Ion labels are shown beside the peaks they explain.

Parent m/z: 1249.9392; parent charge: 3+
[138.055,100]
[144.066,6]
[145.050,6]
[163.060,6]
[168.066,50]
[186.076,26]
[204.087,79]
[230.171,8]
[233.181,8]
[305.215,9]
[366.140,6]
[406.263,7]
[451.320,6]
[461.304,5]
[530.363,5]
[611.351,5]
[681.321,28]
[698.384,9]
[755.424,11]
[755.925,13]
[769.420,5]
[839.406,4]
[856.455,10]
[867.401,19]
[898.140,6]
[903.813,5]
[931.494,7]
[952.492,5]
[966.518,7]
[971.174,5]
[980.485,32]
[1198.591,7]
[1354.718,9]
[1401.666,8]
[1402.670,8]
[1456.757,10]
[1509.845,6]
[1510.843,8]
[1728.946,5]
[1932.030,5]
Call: no confident match

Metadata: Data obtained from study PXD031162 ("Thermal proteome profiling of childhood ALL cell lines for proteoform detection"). This sample is of Homo sapiens origin. The protease used was trypsin. The spectra come from Q Exactive HF, and fragmentation was by HCD.